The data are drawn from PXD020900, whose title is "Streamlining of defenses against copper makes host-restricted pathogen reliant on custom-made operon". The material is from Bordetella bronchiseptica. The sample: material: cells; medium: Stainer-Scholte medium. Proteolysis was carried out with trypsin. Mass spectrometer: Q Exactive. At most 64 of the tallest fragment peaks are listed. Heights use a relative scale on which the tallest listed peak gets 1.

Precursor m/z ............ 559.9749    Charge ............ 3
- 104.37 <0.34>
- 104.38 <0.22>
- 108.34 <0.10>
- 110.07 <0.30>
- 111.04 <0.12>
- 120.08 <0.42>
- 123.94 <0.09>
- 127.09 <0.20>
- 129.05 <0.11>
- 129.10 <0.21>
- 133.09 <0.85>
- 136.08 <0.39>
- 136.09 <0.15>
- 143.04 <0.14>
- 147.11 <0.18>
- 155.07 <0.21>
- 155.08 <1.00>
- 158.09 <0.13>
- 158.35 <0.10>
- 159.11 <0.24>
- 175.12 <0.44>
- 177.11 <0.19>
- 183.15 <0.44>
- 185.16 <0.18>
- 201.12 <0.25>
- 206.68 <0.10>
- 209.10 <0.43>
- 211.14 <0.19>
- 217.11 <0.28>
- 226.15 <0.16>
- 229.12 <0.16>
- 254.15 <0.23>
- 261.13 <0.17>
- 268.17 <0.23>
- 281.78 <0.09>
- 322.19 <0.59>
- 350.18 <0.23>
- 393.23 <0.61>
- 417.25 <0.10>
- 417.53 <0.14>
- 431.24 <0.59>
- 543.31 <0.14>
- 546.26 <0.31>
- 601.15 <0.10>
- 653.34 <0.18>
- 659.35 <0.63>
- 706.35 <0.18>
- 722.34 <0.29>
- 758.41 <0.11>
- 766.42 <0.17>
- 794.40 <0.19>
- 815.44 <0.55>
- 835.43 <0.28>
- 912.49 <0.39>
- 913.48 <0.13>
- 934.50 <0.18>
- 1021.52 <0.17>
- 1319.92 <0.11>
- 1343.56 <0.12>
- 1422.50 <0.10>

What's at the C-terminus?
Arginine, R.

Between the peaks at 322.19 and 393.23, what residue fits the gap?
The observed gap, 71.04, agrees with the residue mass of alanine (A), 71.04.

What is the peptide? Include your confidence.
AHLAPYLPGVLDAQGR
Conf.: 99%
Next best: none in contention

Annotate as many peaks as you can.
ion	m/z
immonium H	110.07
immonium Y	136.08
y1-NH3	158.09
y1	175.12
b2	209.10
internal PGV	254.15
internal LPG	268.17
b3	322.19
b4	393.23
y4	431.24
y5	546.26
b6	653.34
y6	659.35
y7	758.41
b7	766.42
y8	815.44
y9	912.49

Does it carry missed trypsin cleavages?
No missed cleavages.

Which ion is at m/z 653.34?
The peak at m/z 653.34 is the ion b6, which here means the first 6 residues (AHLAPY), charge 1+.

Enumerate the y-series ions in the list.
y1, y4, y5, y6, y7, y8 and y9.

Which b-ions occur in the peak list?
b2, b3, b4, b6 and b7.